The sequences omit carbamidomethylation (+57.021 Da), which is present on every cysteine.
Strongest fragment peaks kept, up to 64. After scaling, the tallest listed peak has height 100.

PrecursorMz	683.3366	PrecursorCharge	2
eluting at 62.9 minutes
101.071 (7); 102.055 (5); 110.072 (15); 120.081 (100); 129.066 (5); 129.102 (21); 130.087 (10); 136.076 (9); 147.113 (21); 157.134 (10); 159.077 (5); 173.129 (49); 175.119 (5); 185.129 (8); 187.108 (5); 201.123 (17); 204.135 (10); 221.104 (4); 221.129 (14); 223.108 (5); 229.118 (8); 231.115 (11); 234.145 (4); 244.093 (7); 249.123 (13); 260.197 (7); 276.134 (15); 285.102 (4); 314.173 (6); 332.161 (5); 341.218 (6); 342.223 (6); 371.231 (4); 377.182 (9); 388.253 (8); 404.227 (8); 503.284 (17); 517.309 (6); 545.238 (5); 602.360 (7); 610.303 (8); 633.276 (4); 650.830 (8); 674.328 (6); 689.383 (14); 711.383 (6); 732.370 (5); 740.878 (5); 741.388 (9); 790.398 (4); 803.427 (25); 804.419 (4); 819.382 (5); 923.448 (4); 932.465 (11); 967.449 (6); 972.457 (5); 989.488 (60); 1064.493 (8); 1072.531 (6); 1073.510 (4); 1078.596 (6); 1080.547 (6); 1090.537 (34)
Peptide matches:
1. GAFTGENSVDQIK | 99%
Elemental formula: C58H92N16O22
Share of listed intensity explained: 63%
Bond coverage: 10 of 12
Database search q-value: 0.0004
Observed mass: 1364.659 Da
Peptide ends: one end was not made by the enzyme
Residues whose order the peaks leave open: G1-A2, S8-V9
Fragment ions: 120.081 = imm(F) | 989.488 = y9+ | 1090.537 = y10+ | 803.427 = y7+ | 129.102 = y1-H2O+ | 147.113 = y1+ | 503.284 = y4+ | 276.134 = b3+ | 221.129 = internal FT-CO | 689.383 = y6+ | 249.123 = internal FT | 932.465 = y8+ | 231.115 = internal FT-H2O | 130.087 = y1-NH3+ | 377.182 = b4+ | 388.253 = y3+ | 610.303 = y11-H2O++ | 101.071 = a2+ | 260.197 = y2+ | 244.093 = internal EN | 674.328 = prec-H2O++ | 1072.531 = y10-H2O+ | 129.066 = b2+ | 102.055 = imm(E) | 159.077 = internal TG | 545.238 = b6-H2O+ | 187.108 = internal SV | 972.457 = y9-NH3+ | 1073.510 = y10-NH3+ | 371.231 = y3-NH3+

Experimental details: Digestion protease: trypsin. Method used for fragmentation: HCD.